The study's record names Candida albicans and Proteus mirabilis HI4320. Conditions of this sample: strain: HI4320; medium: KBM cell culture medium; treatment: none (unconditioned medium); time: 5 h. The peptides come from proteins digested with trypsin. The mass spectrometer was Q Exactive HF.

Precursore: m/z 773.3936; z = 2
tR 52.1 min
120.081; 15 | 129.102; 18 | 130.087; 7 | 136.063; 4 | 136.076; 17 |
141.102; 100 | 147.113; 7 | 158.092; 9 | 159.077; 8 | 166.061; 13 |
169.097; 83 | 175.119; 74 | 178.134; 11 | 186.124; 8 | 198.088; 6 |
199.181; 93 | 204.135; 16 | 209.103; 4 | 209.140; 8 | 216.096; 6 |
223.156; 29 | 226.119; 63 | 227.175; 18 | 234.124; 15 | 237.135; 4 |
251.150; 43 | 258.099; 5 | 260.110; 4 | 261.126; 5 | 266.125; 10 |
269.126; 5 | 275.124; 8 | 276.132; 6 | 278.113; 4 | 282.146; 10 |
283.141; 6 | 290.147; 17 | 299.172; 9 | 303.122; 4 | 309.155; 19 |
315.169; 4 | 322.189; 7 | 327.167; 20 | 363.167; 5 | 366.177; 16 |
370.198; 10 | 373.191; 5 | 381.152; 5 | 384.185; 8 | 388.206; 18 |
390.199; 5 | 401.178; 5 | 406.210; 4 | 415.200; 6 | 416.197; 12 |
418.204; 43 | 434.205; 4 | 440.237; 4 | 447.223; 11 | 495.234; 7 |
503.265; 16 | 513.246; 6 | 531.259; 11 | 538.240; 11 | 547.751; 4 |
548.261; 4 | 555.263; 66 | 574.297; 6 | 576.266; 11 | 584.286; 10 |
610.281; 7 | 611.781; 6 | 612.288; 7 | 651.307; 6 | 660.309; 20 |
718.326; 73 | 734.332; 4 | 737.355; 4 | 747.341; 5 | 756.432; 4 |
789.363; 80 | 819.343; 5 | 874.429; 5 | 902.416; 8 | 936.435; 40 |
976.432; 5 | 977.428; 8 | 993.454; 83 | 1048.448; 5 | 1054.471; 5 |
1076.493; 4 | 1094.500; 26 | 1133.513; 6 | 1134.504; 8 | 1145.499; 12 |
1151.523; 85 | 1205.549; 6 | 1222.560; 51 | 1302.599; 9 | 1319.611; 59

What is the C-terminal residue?
It is arginine (R).

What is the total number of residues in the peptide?
14 residues.

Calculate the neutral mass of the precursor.
Computed: 1544.773 Da. Method: (m/z − 1.00728) × 2.

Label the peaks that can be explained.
{"141.102": "internal PA-CO", "199.181": "a2", "1151.523": "y10", "169.097": "internal PA", "993.454": "y8", "789.363": "y6", "175.119": "y1", "718.326": "y5", "555.263": "y4", "226.119": "internal PAG", "1319.611": "y12", "1222.560": "y11", "418.204": "y3", "936.435": "y7", "1094.500": "y9", "660.309": "y12++", "327.167": "internal PAGT", "227.175": "b2", "290.147": "y2", "136.076": "immonium Y", "120.081": "immonium F", "538.240": "y4-NH3", "531.259": "internal PAGTGF", "576.266": "y10++", "266.125": "internal HQ", "158.092": "y1-NH3", "384.185": "internal PAGTG", "1134.504": "y10-NH3", "159.077": "internal GT", "612.288": "y11++ M+1", "611.781": "y11++", "651.307": "y12-H2O++", "276.132": "internal GFA", "1133.513": "y10-H2O", "198.088": "internal GTG-H2O", "216.096": "internal GTG", "401.178": "y3-NH3", "381.152": "internal HQD", "363.167": "internal GTGF", "976.432": "y8-NH3", "547.751": "y9++", "1076.493": "y9-H2O"}

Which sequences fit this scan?
1. LIPAGTGFAYHQDR 99%
Another precursor seems to contribute: LHHIM[Oxidation]LDIHHAC[Carbamidomethyl]VNYGGEGK/3 at m/z 773.04, with y1 147.113, y2 204.135, b2 251.150, b3 388.206, y4 390.199, y5 447.223, y6 610.281